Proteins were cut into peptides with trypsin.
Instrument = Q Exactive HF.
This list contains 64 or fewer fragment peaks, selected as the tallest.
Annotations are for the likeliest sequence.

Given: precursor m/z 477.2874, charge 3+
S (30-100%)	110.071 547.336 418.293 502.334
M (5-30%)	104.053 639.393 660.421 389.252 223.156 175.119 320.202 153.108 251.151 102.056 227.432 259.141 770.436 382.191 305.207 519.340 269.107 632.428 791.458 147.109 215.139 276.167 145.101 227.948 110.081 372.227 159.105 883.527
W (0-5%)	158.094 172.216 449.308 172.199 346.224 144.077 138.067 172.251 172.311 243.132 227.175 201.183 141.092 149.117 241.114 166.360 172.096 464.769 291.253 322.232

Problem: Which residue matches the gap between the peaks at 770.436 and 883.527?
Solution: Observed 113.091, residue mass 113.084, matched to leucine or isoleucine (L/I).

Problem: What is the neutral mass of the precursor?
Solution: Mass (neutral) 1428.840 Da, computed as (m/z − 1.00728) × 3.

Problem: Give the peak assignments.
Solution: 102.06 -> E immonium; 104.05 -> M immonium; 110.07 -> H immonium; 158.09 -> y1-NH3+; 175.12 -> y1+; 215.14 -> internal LT; 223.16 -> internal HI-CO; 227.18 -> internal IL; 241.11 -> internal MH-CO; 251.15 -> internal HI; 259.14 -> y2-NH3+; 269.11 -> internal MH; 276.17 -> y2+; 320.20 -> y5++; 372.23 -> y3-NH3+; 382.19 -> internal LMH; 389.25 -> y3+; 418.29 -> b1+; 464.77 -> b5++; 502.33 -> y4+; 519.34 -> a2+; 547.34 -> b2+; 632.43 -> a3+; 639.39 -> y5+; 660.42 -> b3+; 770.44 -> y6+; 791.46 -> b4+; 883.53 -> y7+

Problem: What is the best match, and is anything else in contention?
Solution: [iTRAQ8plex]-LELMHILTR
Est. probability: 0.99
Alternatives: none found

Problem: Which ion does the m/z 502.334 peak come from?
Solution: The ion at m/z 502.334 is y4+, corresponding to the last 4 residues (ILTR), charge 1+.